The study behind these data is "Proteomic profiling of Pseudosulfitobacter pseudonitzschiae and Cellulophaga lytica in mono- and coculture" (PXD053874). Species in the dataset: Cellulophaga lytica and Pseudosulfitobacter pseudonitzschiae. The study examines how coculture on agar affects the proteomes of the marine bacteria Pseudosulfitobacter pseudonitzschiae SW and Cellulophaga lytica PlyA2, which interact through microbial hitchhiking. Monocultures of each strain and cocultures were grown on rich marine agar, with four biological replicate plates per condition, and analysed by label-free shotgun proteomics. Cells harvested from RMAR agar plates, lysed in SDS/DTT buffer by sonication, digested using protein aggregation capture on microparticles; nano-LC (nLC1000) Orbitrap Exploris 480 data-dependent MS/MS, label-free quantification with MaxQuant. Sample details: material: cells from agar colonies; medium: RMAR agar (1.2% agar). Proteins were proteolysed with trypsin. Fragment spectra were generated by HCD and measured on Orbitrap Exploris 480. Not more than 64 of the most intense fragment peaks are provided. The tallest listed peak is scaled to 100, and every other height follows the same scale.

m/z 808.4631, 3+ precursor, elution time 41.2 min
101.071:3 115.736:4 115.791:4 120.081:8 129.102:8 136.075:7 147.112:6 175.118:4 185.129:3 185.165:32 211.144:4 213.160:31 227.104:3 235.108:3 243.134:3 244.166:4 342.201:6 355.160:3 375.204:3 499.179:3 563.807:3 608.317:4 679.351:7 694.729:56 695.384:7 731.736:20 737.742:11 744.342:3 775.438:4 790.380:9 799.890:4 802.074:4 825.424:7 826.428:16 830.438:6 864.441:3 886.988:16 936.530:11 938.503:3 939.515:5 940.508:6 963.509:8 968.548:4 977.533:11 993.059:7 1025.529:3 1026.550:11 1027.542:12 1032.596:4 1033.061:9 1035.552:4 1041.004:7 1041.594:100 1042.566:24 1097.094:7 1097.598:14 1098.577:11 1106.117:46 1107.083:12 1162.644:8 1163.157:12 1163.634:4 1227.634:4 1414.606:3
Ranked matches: {"VLEPLVLYVRDEIARPNIGEK": "good, 90%"}
Modifications: none; Chemical formula: C110H183N29O32; Calculated mass: 2422.3584 Da; Mass error: +3.7 ppm; Backbone bonds with an ion: 9 of 20; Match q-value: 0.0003; Taxon: Cellulophaga lytica; Precursor neutral mass: 2422.367 Da
Identified fragments: 147.112 y1, 563.807 y10²⁺, 830.438 y14²⁺, 886.988 y15²⁺, 936.530 y16²⁺, 993.059 y17²⁺, 1041.594 y18²⁺, 694.729 y18³⁺, 1106.117 y19²⁺, 737.742 y19³⁺, 1162.644 y20²⁺, 775.438 y20³⁺, 213.160 b2, 342.201 b3, 129.102 y1-H2O, 1032.596 y18-H2O²⁺, 1033.061 y18-NH3²⁺, 1097.094 y19-H2O²⁺, 1097.598 y19-NH3²⁺, 185.165 a2, 185.129 IA internal, 211.144 PL internal, 227.104 EP internal, 243.134 LE internal, 136.075 immonium Y